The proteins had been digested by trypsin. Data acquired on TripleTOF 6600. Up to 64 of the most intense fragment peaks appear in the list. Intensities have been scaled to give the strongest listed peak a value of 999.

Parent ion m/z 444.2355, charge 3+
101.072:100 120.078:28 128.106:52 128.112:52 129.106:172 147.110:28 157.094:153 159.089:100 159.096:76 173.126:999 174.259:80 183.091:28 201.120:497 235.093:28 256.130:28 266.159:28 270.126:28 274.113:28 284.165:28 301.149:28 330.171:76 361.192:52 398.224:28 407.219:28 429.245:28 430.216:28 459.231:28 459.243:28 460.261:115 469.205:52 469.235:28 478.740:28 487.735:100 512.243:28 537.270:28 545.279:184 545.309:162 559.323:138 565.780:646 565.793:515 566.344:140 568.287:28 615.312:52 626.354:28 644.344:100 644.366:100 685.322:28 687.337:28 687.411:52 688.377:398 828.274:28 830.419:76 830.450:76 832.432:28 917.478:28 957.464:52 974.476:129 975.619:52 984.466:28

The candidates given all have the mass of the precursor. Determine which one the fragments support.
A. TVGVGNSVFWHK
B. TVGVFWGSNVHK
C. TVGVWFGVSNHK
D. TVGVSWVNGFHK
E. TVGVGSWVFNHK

(E)
For the b and y ions, the match counts are 10 for A, 8 for B, 9 for C, 8 for D and 15 for E.

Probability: 0.99
Peaks accounted for:
a2: 173.13
y10(2+): 565.79
b2: 201.12
y4: 545.28
int VG: 157.09
y8: 974.48
immonium W: 159.09
y8(2+): 487.74
y5: 644.34
y6: 830.42
y11(2+): 615.31
y8-NH3: 957.46
immonium F: 120.08
y1: 147.11
y2-H2O: 266.16
int SW: 274.11
y2: 284.17
int GVGS: 301.15
y3: 398.22
y7(2+): 459.23
y8-H2O(2+): 478.74
y9(2+): 537.27
b7: 687.34
y7: 917.48